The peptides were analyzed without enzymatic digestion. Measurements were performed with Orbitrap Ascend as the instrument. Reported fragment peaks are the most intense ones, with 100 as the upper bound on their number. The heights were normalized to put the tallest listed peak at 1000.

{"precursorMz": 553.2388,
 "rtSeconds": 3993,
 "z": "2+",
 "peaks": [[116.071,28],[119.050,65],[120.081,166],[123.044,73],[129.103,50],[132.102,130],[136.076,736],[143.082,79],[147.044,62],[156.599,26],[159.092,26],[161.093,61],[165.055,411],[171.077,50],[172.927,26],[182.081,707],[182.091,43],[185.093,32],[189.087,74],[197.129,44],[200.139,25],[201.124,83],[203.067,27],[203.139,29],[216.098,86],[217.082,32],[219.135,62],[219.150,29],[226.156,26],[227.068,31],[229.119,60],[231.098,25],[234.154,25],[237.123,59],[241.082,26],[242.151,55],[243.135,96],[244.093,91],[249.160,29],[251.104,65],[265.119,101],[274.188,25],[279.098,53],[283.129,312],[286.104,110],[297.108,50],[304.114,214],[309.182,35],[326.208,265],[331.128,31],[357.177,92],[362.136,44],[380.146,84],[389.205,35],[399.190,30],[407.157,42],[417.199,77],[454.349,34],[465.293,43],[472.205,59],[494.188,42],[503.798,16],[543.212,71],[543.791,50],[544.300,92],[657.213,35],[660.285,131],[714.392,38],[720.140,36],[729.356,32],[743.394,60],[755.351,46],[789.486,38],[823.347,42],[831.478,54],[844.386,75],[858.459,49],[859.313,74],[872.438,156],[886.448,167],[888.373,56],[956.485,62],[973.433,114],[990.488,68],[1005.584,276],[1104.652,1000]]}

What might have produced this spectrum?
STDLQDYTY
Confidence in the match: 99%
Competing matches: none found

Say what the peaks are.
Imm-Y = 136.08, y1 = 182.08, y2 = 283.13, b3 = 304.11, b6 = 660.29, b3-H2O = 286.10, y2-H2O = 265.12, DLQ internal = 357.18, DYT internal = 380.15, b4 = 417.20, b2 = 189.09, y4-H2O = 543.21, a2 = 161.09, DLQD internal = 472.21, b2-H2O = 171.08, DYT-H2O internal = 362.14, b7 = 823.35, QDY internal = 407.16, a4 = 389.21, b4-H2O = 399.19

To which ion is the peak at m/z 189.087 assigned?
The ion b2 gives the peak at m/z 189.087; it corresponds to the first 2 residues (ST), charge 1+.

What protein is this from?
AP-2 complex subunit alpha-1 (AP2A1, O95782), residues 241 to 249; number of other genes with the same peptide: 1.

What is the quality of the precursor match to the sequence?
Since the calculated m/z is 553.2378, the error works out to +1.7 ppm.